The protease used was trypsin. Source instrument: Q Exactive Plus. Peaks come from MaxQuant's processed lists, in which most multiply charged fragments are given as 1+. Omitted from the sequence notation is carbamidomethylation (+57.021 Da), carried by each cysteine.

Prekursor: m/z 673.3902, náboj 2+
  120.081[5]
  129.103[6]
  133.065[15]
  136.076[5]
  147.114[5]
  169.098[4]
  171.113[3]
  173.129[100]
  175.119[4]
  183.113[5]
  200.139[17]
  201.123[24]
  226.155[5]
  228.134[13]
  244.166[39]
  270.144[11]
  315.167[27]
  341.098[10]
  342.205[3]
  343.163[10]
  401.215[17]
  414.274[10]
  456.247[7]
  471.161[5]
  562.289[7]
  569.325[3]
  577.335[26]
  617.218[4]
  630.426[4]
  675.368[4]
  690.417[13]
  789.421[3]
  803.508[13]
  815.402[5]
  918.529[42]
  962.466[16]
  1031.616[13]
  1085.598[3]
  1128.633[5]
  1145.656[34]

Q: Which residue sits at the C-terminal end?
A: K, that is, lysine.

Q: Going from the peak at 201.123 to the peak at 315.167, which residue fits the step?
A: Observed 114.044, residue mass 114.043, matched to asparagine (N).

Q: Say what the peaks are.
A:
- 147.114: y1 +K
- 244.166: y2 +P
- 414.274: y4 +GL
- 577.335: y5 +Y
- 690.417: y6 +I
- 803.508: y7 +L
- 918.529: y8 +D
- 1031.616: y9 +L
- 1145.656: y10 +N
- 201.123: b2 +SI
- 315.167: b3 +N
- 129.103: y1-H2O
- 226.155: y2-H2O
- 1128.633: y10-NH3
- 183.113: b2-H2O
- 1085.598: b10-NH3
- 173.129: a2
- 171.113: int(GL)
- 200.139: int(IN-CO)
- 228.134: int(IN)
- 342.205: int(LDL)
- 343.163: int(NLD)
- 456.247: int(INLD)
- 136.076: immonium Y

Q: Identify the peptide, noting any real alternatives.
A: SINLDLIYGLPK - 99%

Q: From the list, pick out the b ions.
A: b2 and b3.

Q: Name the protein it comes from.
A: Oxygen-independent coproporphyrinogen III oxidase (hemN, P77915), residues 209 to 220.